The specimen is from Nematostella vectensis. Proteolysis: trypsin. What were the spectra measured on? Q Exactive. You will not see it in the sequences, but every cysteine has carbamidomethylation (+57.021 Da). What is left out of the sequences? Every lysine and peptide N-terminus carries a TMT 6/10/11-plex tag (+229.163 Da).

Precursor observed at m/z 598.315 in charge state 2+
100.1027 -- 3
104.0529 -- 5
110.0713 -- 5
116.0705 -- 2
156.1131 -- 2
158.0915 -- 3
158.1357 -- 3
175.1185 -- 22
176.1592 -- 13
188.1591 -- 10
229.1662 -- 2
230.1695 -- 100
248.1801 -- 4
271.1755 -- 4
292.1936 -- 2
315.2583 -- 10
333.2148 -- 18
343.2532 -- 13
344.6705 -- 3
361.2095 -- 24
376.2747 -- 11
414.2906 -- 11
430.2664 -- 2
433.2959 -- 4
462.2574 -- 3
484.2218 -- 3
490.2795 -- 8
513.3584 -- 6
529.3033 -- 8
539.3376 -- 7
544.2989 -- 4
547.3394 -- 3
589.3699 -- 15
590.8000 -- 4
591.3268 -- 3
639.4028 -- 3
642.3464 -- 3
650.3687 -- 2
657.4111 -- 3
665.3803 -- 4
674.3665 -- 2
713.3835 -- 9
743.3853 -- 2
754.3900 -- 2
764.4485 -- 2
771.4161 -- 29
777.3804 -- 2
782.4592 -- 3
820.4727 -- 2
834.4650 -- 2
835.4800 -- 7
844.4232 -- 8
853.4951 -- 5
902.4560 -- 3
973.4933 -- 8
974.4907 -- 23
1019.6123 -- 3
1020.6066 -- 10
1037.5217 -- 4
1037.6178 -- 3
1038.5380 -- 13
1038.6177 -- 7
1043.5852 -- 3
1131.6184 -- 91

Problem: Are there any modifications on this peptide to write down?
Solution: Yes. Modification list: oxidation on M3.

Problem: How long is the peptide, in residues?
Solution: Residues: 8.

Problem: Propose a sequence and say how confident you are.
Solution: MPM[+15.9949]TAMIR
Posterior probability: 0.98
Not ruled out: none in contention

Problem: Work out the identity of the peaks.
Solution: imm(M) (104.0529) | y1-NH3 (158.0915) | y1 (175.1185) | cleaved tag (230.1695) | y2-NH3 (271.1755) | a1 (333.2148) | b1 (361.2095) | a2 (430.2664) | y4 (490.2795) | y5 (591.3268) | b4-CH4SO (642.3464) | y6-CH4SO (674.3665) | b5-CH4SO (713.3835) | y7-CH4SO (771.4161) | b5 (777.3804) | b6-CH4SO (844.4232)

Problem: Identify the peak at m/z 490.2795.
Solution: m/z 490.2795: y4, the last 4 residues (AMIR), charge 1+.

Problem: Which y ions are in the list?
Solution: y1, y4 and y5.

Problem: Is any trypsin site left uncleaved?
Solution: No missed sites.